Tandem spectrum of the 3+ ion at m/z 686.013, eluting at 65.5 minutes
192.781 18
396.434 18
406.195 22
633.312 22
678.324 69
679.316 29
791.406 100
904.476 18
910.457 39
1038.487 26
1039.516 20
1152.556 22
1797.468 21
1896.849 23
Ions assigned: {"791.406": "y6", "678.324": "y5", "910.457": "b8", "1038.487": "b9", "406.195": "b7(2+)", "1152.556": "b10", "633.312": "b11(2+)", "904.476": "y7"}
Call: TGC[+57.0215]HLLEVQNIITELC[+57.0215]R (confidence 90%)
Chemical formula: C86H146N26O28S2; Share of listed intensity explained: 71%; Backbone bonds with an ion: 6 of 16; Protein match: Rapamycin-insensitive companion of mTOR (RICTOR, Q6R327); Species: Homo sapiens; Precursor neutral mass: 2055.017 Da; Order not fixed by the main ion series: T1-E7, T13-R17

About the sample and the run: Biological source: Homo sapiens. The study asks how the deubiquitinase JOSD2 promotes non-small cell lung cancer growth, and it identifies LKB1 as a substrate whose kinase activity JOSD2 suppresses. Sample conditions: material: cell lysate affinity pull-down. Enzyme used for proteolysis: trypsin. The peptide ions were fragmented by HCD; the mass spectrometer was Q Exactive Plus.